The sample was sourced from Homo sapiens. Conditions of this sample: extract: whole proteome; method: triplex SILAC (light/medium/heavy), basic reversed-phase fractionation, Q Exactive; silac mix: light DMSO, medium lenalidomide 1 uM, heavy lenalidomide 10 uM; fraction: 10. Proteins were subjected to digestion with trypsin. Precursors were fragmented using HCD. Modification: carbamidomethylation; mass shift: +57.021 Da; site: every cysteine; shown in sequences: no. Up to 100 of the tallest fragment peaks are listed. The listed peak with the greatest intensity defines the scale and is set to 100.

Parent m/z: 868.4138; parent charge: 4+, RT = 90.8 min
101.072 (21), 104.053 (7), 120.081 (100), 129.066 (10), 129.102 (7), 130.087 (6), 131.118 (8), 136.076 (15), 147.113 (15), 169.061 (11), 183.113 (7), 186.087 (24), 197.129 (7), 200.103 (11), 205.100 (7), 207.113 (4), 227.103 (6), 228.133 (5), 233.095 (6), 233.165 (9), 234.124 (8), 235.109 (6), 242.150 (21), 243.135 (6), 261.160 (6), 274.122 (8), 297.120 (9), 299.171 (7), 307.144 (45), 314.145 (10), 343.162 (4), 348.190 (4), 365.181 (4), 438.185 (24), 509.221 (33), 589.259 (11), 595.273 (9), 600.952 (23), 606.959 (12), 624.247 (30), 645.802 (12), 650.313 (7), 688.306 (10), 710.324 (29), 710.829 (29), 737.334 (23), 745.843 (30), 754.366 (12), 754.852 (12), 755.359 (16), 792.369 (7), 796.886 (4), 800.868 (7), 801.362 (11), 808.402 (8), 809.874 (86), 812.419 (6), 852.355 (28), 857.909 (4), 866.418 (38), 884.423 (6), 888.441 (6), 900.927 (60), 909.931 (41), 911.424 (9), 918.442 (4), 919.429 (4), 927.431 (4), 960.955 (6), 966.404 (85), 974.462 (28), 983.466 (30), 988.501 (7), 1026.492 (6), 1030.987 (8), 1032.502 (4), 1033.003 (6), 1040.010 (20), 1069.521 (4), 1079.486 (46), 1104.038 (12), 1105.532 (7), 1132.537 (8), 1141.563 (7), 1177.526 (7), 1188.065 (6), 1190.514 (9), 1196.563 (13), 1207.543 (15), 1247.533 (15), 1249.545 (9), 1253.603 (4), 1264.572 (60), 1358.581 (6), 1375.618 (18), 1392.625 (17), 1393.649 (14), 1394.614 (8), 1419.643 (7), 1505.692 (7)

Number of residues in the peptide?
A total of 30 residues.

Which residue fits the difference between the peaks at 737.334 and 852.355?
The step is 115.021; aspartate (D) has residue mass 115.027 and matches it.

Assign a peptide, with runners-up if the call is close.
TMGRKESEEELEAQISFLQGQLNDLDAMCK
Match confidence: high, 99%

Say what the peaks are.
Imm-Q	101.072
Imm-M	104.053
Imm-F	120.081
y1-H2O	129.102
y1-NH3	130.087
y1	147.113
int(QG)	186.087
int(AQ)	200.103
a2	205.100
int(SF-CO)	207.113
int(LN)	228.133
b2	233.095
int(FL-CO)	233.165
int(SF)	235.109
int(QI)	242.150
int(EL)	243.135
int(FL)	261.160
int(LQG)	299.171
y2	307.144
int(QGQ)	314.145
int(LND)	343.162
int(ISF)	348.190
y3	438.185
y4	509.221
b10²⁺	589.259
y10-H2O²⁺	595.273
b16³⁺	606.959
y5	624.247
b11²⁺	645.802
y12-NH3²⁺	688.306
b12²⁺	710.324
b12²⁺ M+1	710.829
y6	737.334
b13²⁺	745.843
b20³⁺	755.359
b14-H2O²⁺	800.868
b14-NH3²⁺	801.362
b14²⁺	809.874
y7	852.355
b15-NH3²⁺	857.909
b15²⁺	866.418
b16-H2O²⁺	900.927
b16²⁺	909.931
y16-NH3²⁺	918.442
b8	919.429
y8	966.404
b17-H2O²⁺	974.462
b17²⁺	983.466
y18²⁺	1026.492
b18²⁺	1040.010
y9	1079.486
b19²⁺	1104.038
b20²⁺	1132.537
b10	1177.526
b21-NH3²⁺	1188.065
y10-NH3	1190.514
b21²⁺	1196.563
y10	1207.543
y11-NH3	1247.533
y11	1264.572
y12	1392.625
b12	1419.643
y13	1505.692

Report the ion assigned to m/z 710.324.
The ion at m/z 710.324 is b12²⁺, corresponding to the first 12 residues (TMGRKESEEELE), charge 2+.

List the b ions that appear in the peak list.
b2, b8, b10, b11, b12, b13, b14, b15, b16, b17, b18, b19, b20 and b21.